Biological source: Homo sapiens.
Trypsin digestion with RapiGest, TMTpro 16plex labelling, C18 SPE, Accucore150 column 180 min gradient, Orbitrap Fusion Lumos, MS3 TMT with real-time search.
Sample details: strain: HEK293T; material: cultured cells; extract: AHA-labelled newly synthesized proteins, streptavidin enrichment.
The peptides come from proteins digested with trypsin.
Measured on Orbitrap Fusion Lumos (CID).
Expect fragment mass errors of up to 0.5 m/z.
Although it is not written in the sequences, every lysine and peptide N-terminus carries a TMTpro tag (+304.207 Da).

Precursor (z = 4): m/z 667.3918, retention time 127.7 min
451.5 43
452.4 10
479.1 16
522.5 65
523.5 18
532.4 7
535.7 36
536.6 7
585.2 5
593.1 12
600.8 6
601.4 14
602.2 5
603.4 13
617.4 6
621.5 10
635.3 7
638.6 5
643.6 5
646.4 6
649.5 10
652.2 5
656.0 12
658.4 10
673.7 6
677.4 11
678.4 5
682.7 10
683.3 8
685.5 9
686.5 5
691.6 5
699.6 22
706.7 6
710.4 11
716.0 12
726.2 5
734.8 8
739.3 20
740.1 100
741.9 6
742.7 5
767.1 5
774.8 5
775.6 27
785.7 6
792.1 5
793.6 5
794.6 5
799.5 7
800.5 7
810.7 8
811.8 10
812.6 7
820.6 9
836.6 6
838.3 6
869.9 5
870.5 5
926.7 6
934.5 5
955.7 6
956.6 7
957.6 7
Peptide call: GLSDEQIHTILQVLGHVAK (0.99)
Modifications: only the fixed ones
Matched intensity: 30%
Bond coverage: 8 of 18
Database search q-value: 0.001
Protein match: E3 ubiquitin-protein ligase RNF25 (RNF25, Q96BH1)
Location: 88-106
Protein's organism: Homo sapiens
Precursor neutral mass: 2665.538 Da
Residues whose order the peaks leave open: G1-D4, E5-Q6, T9-Q12, V13-H16
What each peak is: y1 (451.5); y1+i (452.4); y2 (522.5); y2+i (523.5); b8^2 (593.1); y3-H2O (603.4); y3 (621.5); b4 (677.4); b4+i (678.4); b17^3 (716.0); y12^2 (810.7); b12^2 (820.6); b6 (934.5)